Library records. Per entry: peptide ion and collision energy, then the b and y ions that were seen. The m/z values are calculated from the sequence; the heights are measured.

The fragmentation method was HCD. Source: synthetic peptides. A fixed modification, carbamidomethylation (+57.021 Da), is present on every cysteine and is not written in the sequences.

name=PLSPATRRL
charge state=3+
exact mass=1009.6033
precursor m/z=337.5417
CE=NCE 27
# Product m/z	Relative intensity	Annotation
457.283	100.0	y8^2
400.741	98.0	y7^2
357.224	11.0	y6^2
211.144	3.0	b2
298.176	1.0	b3
//

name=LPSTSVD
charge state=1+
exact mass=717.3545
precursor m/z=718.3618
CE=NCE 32
# Product m/z	Relative intensity	Annotation
605.278	100.0	y6
211.144	61.0	b2
298.176	42.0	b3
399.224	38.0	b4
486.256	37.0	b5
233.113	28.0	y2
585.324	28.0	b6
421.193	15.0	y4
320.145	8.0	y3
//

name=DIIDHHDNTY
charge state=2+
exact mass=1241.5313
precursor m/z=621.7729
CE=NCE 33
# Product m/z	Relative intensity	Annotation
229.118	100.0	b2
480.712	74.0	b8^2
649.258	55.0	y5
1014.428	53.0	y8
182.081	52.0	y1
901.344	52.0	y7
283.129	46.0	y2
786.317	45.0	y6
846.374	31.0	b7
531.236	29.0	b9^2
366.177	26.0	b6^2
960.417	26.0	b8
594.288	22.0	b5
731.347	21.0	b6
423.691	18.0	b7^2
507.717	12.0	y8^2
342.202	8.0	b3
457.229	7.0	b4
1061.465	5.0	b9
451.175	4.0	y7^2
564.259	4.0	y9^2
//

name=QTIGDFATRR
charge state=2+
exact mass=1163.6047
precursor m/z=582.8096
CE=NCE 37
# Product m/z	Relative intensity	Annotation
325.690	100.0	y5^2
175.119	88.2	y1
230.114	30.6	b2
650.373	30.6	y5
822.422	21.2	y7
518.780	20.0	y9^2
468.257	17.7	y8^2
935.506	14.1	y8
411.714	11.8	y7^2
990.500	10.6	b9
503.305	7.1	y4
343.198	4.7	b3
331.220	3.5	y2
432.268	3.5	y3
495.754	3.5	b9^2
765.400	3.5	y6
1036.553	3.5	y9
//

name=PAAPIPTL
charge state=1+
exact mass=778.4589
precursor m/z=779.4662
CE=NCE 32
# Product m/z	Relative intensity	Annotation
330.202	100.0	y3
240.134	63.0	b3
337.187	55.0	b4
450.271	53.0	b5
540.339	18.0	y5
169.097	16.0	b2
233.150	6.0	y2
611.376	6.0	y6
443.286	3.0	y4
547.324	2.0	b6
648.372	2.0	b7
//

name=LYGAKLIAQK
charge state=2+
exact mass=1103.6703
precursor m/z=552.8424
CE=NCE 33
# Product m/z	Relative intensity	Annotation
828.530	100.0	y8
496.300	83.0	y9^2
147.113	59.0	y1
414.769	41.0	y8^2
346.208	36.0	y3
277.155	34.0	b2
572.377	32.0	y5
646.392	30.0	b6
459.293	26.0	y4
334.176	24.0	b3
700.472	23.0	y6
991.594	20.0	y9
533.308	17.0	b5
830.513	13.0	b8
759.476	12.0	b7
771.509	11.0	y7
275.171	10.0	y2
405.213	8.0	b4
350.739	6.0	y6^2
386.258	5.0	y7^2
958.572	4.0	b9
//

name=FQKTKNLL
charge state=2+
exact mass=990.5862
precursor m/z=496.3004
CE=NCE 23
# Product m/z	Relative intensity	Annotation
430.753	100.0	b7^2
716.466	78.0	y6
276.134	74.0	b2
588.372	27.0	y5
422.766	17.0	y7^2
245.186	11.0	y2
747.415	7.0	b6
633.372	6.0	b5
132.102	5.0	y1
358.737	5.0	y6^2
374.211	5.0	b6^2
404.229	5.0	b3
505.277	5.0	b4
359.229	4.0	y3
860.499	4.0	b7
844.525	3.0	y7
//

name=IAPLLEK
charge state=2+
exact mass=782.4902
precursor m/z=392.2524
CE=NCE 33
# Product m/z	Relative intensity	Annotation
599.376	100.0	y5
300.192	76.0	y5^2
389.239	71.0	y3
502.324	51.0	y4
147.113	39.0	y1
185.128	38.0	b2
276.155	37.0	y2
670.413	30.0	y6
282.181	11.0	b3
395.265	6.0	b4
//

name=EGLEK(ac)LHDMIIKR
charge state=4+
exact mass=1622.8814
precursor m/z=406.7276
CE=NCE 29
# Product m/z	Relative intensity	Annotation
456.758	100.0	y7^2
416.298	64.0	y3
513.300	47.0	y8^2
662.874	46.0	y10^2
399.238	45.0	y9^3
303.214	34.0	y2
598.353	29.0	y9^2
175.119	26.0	y1
775.449	23.0	y6
529.382	22.0	y4
330.715	20.0	y5^2
388.228	20.0	y6^2
442.252	20.0	y10^3
660.423	17.0	y5
342.536	14.0	y8^3
208.653	9.0	y3^2
479.946	9.0	y11^3
304.841	8.0	y7^3
912.508	8.0	y7
300.155	7.0	b3
265.195	4.0	y4^2
187.071	2.0	b2
//

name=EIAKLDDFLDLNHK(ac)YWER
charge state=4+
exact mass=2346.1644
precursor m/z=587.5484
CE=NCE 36
# Product m/z	Relative intensity	Annotation
651.815	100.0	y9^2
823.410	76.0	y5
653.304	61.0	y4
480.738	58.0	y6^2
708.357	43.0	y10^2
960.469	43.0	y6
594.301	32.0	y8^2
175.119	30.0	y1
490.241	29.0	y3
537.759	27.0	y7^2
1074.512	27.0	y7
304.162	16.0	y2
1302.623	11.0	y9
785.404	10.0	b7
896.918	10.0	y13^2
953.460	9.0	y14^2
781.891	8.0	y11^2
839.405	8.0	y12^2
1187.596	8.0	y8
//